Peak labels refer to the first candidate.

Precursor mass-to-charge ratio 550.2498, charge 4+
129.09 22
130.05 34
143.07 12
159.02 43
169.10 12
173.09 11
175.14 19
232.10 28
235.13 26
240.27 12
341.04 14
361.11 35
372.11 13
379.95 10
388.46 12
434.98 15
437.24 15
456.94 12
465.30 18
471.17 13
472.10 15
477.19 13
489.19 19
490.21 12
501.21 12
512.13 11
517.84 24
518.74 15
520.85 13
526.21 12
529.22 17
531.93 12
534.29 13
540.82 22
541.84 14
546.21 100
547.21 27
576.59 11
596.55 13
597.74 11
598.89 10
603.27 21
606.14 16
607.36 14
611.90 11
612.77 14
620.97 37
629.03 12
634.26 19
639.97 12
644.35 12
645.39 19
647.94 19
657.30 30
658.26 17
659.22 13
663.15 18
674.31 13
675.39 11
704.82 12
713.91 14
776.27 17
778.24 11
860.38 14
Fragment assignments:
143.07	b(2)
159.02	immonium W
175.14	y(1)
232.10	y(2)
361.11	y(3)
437.24	b(9)-H3PO4 2+
471.17	y(4)-H2O
477.19	b(5)-H2O or b(9)-H2O 2+
489.19	y(4)
526.21	b(6)-H3PO4
529.22	y(5)-NH3
546.21	y(5)
547.21	y(5) 13C
620.97	b(12)-H3PO4 2+
674.31	y(6)
713.91	b(13)-H3PO4 2+
860.38	y(7)
Best candidate: AAGS(ph)KEHLPHTEWQGQEGR - fair, 80%; alternatively AAGSKEHLPHT(ph)EWQGQEGR - speculative, 15%
These differ only in where the modification sits.
Source protein: SPARC-like protein 1 (Sparcl1, P24054) | Location: 267-285 | Taxon: Rattus norvegicus | Measured neutral mass: 2196.970 Da

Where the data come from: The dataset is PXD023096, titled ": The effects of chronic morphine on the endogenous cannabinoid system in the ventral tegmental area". Source organism: Rattus norvegicus. Recorded for this sample: strain: Sprague Dawley; material: ventral tegmental area tissue; extract: RIPA lysate, SDS-PAGE in-gel trypsin digest. The instrument in this experiment was Orbitrap Fusion Lumos. MS2 resolution: low (0.5 m/z tolerance).